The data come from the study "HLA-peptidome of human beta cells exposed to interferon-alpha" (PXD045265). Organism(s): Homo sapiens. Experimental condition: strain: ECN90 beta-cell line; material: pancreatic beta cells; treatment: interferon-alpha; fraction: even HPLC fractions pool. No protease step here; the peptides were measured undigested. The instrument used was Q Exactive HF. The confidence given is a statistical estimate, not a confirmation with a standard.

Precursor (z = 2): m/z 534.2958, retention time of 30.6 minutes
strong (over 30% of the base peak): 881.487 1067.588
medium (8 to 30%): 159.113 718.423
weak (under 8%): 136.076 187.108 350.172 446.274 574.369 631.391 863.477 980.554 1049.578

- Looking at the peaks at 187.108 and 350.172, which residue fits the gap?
  The gap equals 163.064 and corresponds to tyrosine (Y), which has a residue mass of 163.063.

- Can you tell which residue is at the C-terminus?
  Residue: arginine (R).

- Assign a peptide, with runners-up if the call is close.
  * SVYSGKGLTR (0.99)

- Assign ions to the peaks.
  - imm(Y), 136.076
- a2, 159.113
- b2, 187.108
- b3, 350.172
- y4, 446.274
- y5, 574.369
- y6, 631.391
- y7, 718.423
- y8-H2O, 863.477
- y8, 881.487
- y9, 980.554
- precursor, 1067.588

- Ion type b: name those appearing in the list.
  b2 and b3.

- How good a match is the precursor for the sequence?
  We calculate m/z 534.2958, so the error is -0.1 ppm.